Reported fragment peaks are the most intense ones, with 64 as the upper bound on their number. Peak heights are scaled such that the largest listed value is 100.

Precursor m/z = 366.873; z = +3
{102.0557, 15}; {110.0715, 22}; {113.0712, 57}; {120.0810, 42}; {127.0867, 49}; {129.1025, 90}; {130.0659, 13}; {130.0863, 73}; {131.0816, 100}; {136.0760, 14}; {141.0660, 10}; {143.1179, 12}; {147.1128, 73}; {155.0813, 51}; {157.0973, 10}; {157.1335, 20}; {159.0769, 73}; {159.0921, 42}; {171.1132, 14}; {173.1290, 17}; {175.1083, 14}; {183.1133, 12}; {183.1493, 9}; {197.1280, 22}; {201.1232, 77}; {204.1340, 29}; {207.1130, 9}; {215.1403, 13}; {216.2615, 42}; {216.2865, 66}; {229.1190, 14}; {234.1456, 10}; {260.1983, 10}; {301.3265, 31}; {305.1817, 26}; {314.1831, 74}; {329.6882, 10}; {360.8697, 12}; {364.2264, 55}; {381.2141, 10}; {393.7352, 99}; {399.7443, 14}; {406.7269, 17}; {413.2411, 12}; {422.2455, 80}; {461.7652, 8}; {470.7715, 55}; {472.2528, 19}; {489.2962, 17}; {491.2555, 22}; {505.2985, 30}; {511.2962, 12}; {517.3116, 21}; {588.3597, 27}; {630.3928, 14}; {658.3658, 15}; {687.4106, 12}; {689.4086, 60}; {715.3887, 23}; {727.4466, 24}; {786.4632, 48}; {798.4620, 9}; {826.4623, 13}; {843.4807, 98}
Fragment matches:
  131.08 a2
  393.74 y6^2
  843.48 y7
  129.10 y1-H2O
  422.25 y7^2
  201.12 int TV
  314.18 y8^3
  147.11 y1
  159.08 b2
  130.09 y1-NH3
  689.41 y5
  470.77 y8^2
  155.08 int PG
  127.09 int PG-CO
  786.46 y6
  159.09 W immonium
  588.36 y4
  489.30 y3
  173.13 int TV-CO
  826.46 y7-NH3
  360.87 p-H2O^3
  413.24 y7-H2O^2
  183.11 int TV-H2O
  141.07 b2-H2O
  461.77 y8-H2O^2
ID: GTPGPTVRWK - confident
Modified residues: none | Calculated monoisotopic mass: 1097.5982 Da | Explained intensity: 61% | Cleavages seen: 7 of 9 | Residues the ladder does not order: G1-T2, R8-W9

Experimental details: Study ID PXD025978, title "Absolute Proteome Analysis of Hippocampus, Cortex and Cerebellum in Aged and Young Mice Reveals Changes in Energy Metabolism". The material is from Mus musculus. Brain regions lysed in SDS; MED FASP digestion with LysC then trypsin without cysteine alkylation; LC-MS/MS on Q Exactive HF; MaxQuant analysis with total protein approach quantification. Digestion was done with trypsin. Fragmentation by HCD; spectra measured on Q Exactive HF.